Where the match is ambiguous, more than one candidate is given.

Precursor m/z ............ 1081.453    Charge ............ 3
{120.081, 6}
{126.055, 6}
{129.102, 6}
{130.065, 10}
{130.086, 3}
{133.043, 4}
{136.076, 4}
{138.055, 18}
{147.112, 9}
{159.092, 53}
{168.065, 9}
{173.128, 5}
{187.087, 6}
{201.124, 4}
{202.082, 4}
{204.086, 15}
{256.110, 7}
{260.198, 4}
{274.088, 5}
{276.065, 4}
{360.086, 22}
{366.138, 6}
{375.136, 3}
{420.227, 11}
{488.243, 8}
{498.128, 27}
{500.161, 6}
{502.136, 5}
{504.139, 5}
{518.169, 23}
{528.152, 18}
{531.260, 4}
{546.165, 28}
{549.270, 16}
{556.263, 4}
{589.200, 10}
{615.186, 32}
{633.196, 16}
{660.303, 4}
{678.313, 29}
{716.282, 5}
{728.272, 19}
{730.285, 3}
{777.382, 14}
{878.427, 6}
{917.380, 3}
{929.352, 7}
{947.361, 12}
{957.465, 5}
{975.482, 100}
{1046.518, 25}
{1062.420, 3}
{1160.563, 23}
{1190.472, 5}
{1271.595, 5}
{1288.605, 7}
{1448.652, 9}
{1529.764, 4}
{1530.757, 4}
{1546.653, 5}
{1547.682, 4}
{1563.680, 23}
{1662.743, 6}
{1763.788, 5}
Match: C[Pyro-carbamidomethyl]DTWSINSMGADGTTVDC[Carbamidomethyl]QNAPTVEEC[Carbamidomethyl]LK
Reliability: more likely than not
Competing matches: none in contention
Annotation:
{120.081, 6} unassigned
{126.055, 6} unassigned
{129.102, 6} y1-H2O
{130.065, 10} unassigned
{130.086, 3} y1-NH3
{133.043, 4} imm(C(cam))
{136.076, 4} unassigned
{138.055, 18} unassigned
{147.112, 9} y1
{159.092, 53} imm(W)
{168.065, 9} unassigned
{173.128, 5} int(SI-CO)
{187.087, 6} unassigned
{201.124, 4} int(SI)
{202.082, 4} int(NS)
{204.086, 15} unassigned
{256.110, 7} unassigned
{260.198, 4} y2
{274.088, 5} unassigned
{276.065, 4} int(DC[Carbamidomethyl])
{360.086, 22} b3
{366.138, 6} unassigned
{375.136, 3} int(VDC[Carbamidomethyl])
{420.227, 11} y3
{488.243, 8} y8++
{498.128, 27} unassigned
{500.161, 6} unassigned
{502.136, 5} unassigned
{504.139, 5} unassigned
{518.169, 23} a4
{528.152, 18} b4-H2O
{531.260, 4} y4-H2O
{546.165, 28} b4
{549.270, 16} y4
{556.263, 4} int(PTVEE)
{589.200, 10} unassigned
{615.186, 32} b5-H2O
{633.196, 16} b5
{660.303, 4} y5-H2O
{678.313, 29} y5
{716.282, 5} unassigned
{728.272, 19} b6-H2O
{730.285, 3} unassigned
{777.382, 14} y6
{878.427, 6} y7
{917.380, 3} unassigned
{929.352, 7} b8-H2O
{947.361, 12} b8
{957.465, 5} y8-H2O
{975.482, 100} y8
{1046.518, 25} y9
{1062.420, 3} unassigned
{1160.563, 23} y10
{1190.472, 5} unassigned
{1271.595, 5} y11-NH3
{1288.605, 7} unassigned
{1448.652, 9} y12
{1529.764, 4} unassigned
{1530.757, 4} unassigned
{1546.653, 5} y13-NH3
{1547.682, 4} unassigned
{1563.680, 23} y13
{1662.743, 6} y14
{1763.788, 5} y15

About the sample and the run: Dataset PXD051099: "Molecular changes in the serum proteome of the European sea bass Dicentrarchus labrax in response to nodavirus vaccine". Biological source: Dicentrarchus labrax. The sample: material: blood serum. Protease for the digest: trypsin. What were the spectra measured on? Orbitrap Exploris 480.